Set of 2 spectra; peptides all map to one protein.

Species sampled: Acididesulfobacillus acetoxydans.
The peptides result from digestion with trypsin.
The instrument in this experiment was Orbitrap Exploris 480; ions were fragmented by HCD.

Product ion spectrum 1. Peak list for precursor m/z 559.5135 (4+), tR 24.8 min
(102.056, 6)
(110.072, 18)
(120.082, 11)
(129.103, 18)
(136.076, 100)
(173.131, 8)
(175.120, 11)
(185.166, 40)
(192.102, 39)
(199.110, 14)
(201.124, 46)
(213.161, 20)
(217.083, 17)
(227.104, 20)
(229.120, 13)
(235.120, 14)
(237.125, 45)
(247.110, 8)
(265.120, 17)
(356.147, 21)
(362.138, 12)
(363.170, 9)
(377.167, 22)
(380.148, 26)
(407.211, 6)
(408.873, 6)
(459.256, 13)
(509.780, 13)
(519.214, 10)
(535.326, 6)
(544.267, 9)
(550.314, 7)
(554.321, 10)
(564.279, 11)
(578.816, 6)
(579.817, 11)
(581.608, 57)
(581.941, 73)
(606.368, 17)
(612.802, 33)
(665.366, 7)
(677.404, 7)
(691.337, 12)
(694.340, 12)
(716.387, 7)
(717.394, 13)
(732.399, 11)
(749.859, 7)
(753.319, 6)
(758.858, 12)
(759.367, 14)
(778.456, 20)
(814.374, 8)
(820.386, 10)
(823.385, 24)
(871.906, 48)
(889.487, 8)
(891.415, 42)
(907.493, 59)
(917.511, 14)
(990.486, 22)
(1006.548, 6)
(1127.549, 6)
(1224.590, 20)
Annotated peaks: [(175.120, "y1 +R"), (407.211, "y3 +TM"), (544.267, "y4 +H"), (691.337, "y5 +F"), (820.386, "y6 +E"), (891.415, "y7 +A"), (990.486, "y8 +V"), (1127.549, "y9 +H"), (564.279, "y9++"), (1224.590, "y10 +P"), (612.802, "y10++"), (408.873, "y10+++"), (694.340, "y11++ +Y"), (758.858, "y12++ +E"), (823.385, "y13++ +E"), (871.906, "y14++ +P"), (581.608, "y14+++"), (265.120, "b2 +YT"), (380.148, "b3 +D"), (749.859, "y12-H2O++"), (814.374, "y13-H2O++"), (247.110, "b2-H2O"), (362.138, "b3-H2O"), (237.125, "a2"), (199.110, "int. PE-CO"), (201.124, "int. DL-CO"), (217.083, "int. TD"), (227.104, "int. PE"), (229.120, "int. DL"), (235.120, "int. PH"), (356.147, "int. PEE"), (519.214, "int. PEEY"), (102.056, "immonium E"), (110.072, "immonium H"), (120.082, "immonium F"), (136.076, "immonium Y"), (581.941, "y14+++ iso1")]
Call: YTDLPEEYPHVAEFHTMR, 0.99
Probably co-isolated: LVETAAGFLAK, charge 2, m/z 560.33; its peaks: b2 213.161, y5 535.326, y6 606.368, y7 677.404, y8 778.456, y9 907.493

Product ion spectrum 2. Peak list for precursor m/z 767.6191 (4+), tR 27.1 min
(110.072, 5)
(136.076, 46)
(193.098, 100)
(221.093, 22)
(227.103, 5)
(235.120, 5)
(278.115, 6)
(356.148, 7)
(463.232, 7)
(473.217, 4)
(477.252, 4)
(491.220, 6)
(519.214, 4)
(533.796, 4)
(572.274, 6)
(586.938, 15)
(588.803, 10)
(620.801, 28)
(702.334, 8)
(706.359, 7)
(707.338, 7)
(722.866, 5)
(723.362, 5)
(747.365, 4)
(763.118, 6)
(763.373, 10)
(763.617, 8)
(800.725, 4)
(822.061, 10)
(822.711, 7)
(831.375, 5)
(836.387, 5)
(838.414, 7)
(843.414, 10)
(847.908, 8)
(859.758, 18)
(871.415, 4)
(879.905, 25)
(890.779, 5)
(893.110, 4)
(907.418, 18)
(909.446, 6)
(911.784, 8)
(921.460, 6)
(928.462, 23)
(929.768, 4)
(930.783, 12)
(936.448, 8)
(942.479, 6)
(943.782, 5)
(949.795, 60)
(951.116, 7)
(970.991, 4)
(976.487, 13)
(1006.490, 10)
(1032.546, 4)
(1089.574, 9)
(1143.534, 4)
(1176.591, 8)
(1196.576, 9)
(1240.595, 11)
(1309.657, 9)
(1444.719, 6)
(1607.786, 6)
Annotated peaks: [(707.338, "y5"), (836.387, "y6 +E"), (907.418, "y7 +A"), (1006.490, "y8 +V"), (1143.534, "y9 +H"), (572.274, "y9++"), (1240.595, "y10 +P"), (620.801, "y10++"), (702.334, "y11++ +Y"), (831.375, "y13++ +EE"), (879.905, "y14++ +P"), (586.938, "y14+++"), (936.448, "y15++ +L"), (822.061, "y20+++"), (859.758, "y21+++ +I"), (911.784, "y23+++ +GV"), (930.783, "y24+++ +G"), (949.795, "y25+++ +G"), (221.093, "b2 +GY"), (278.115, "b3 +G"), (491.220, "b6 +GGV"), (1196.576, "b12"), (1309.657, "b13 +L"), (843.414, "y7-CH4SO"), (942.479, "y8-CH4SO"), (1176.591, "y10-CH4SO"), (588.803, "y10-CH4SO++"), (847.908, "y14-CH4SO++"), (473.217, "b6-H2O"), (193.098, "a2"), (463.232, "a6"), (763.118, "p-H2O++++"), (763.373, "p-NH3++++"), (227.103, "int. PE"), (235.120, "int. PH"), (356.148, "int. PEE"), (519.214, "int. PEEY"), (110.072, "immonium H"), (136.076, "immonium Y"), (763.617, "p-NH3++++ iso1")]
Call: GYGGGVIGRYTDLPEEYPHVAEFHTM[+15.9949]R, 0.99

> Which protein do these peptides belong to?
Sulfite reductase (NADPH) (DEACI_0668, A0A8S0W6P1).

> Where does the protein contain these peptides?
GYGGGVIGRYTDLPEEYPHVAEFHTMR (62-88), YTDLPEEYPHVAEFHTMR (71-88).

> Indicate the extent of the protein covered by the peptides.
27 of the 395 residues, or 7%.